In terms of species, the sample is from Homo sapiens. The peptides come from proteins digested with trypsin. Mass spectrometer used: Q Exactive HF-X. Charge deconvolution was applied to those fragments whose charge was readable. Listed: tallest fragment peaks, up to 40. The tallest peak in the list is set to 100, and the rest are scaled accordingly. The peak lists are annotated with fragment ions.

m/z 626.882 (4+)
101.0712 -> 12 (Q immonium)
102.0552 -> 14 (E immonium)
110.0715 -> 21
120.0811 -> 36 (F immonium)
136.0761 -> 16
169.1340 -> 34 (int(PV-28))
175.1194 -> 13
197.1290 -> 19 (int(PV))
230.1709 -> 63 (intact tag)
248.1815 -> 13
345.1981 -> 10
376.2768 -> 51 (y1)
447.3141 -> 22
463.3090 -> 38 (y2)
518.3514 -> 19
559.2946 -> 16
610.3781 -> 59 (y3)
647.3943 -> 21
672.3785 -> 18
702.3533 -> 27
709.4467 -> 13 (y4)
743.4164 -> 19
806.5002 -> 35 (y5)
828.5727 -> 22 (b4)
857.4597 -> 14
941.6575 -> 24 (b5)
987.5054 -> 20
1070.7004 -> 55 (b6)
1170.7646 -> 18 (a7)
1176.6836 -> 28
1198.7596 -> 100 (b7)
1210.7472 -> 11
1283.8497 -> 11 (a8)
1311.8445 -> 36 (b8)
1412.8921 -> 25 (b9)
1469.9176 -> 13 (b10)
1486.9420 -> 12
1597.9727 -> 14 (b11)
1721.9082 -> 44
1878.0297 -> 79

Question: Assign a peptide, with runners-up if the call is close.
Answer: [TMT6plex]-AAK[TMT6plex]VLEQLTGQTPVFSK[TMT6plex]
Match confidence: firm
Close rivals: none found

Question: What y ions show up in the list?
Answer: y1, y2, y3, y4 and y5.

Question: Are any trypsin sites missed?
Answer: 1: after K3.

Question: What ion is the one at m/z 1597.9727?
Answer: m/z 1597.9727 is identified as b11, representing the first 11 residues (AAKVLEQLTGQ), charge 1+.

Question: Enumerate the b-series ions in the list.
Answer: b4, b5, b6, b7, b8, b9, b10 and b11.